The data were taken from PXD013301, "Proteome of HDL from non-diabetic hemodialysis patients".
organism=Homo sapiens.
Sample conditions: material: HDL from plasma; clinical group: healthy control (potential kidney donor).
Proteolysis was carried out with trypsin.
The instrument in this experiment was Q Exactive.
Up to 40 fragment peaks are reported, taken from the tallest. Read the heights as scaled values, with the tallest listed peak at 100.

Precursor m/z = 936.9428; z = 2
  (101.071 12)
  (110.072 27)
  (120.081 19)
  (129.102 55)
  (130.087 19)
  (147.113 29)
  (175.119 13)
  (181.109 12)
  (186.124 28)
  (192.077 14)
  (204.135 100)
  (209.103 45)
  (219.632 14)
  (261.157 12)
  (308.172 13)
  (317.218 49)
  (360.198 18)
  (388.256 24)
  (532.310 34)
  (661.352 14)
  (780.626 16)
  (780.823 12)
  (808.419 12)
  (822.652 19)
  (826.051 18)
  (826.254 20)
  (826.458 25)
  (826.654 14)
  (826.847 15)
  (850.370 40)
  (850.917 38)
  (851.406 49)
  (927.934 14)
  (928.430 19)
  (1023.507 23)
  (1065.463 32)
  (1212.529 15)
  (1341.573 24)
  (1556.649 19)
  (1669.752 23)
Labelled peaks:
| m/z | ion |
|---|---|
| 204.14 | y2 |
| 129.10 | y1-H2O |
| 317.22 | y3 |
| 850.37 | b7 |
| 850.92 | y16^2+ |
| 532.31 | y6 |
| 1065.46 | b9 |
| 147.11 | y1 |
| 186.12 | y2-H2O |
| 388.26 | y4 |
| 1341.57 | b11 |
| 1669.75 | b15 |
| 1023.51 | y10 |
| 120.08 | imm. F |
| 928.43 | precursor-NH3^2+ |
| 130.09 | y1-NH3 |
| 1556.65 | b14 |
| 1212.53 | b10 |
| 661.35 | y7 |
| 927.93 | precursor-H2O^2+ |
| 808.42 | y8 |
| 101.07 | imm. Q |
Leading candidate: D[+57.0215]SGRDYVSQFEGSALGK
P(correct): 50%
Also possible: [+57.0215]-DSGRDYVSQFEGSALGK (35%); anything else (15%)
Precursor neutral mass: 1871.871 Da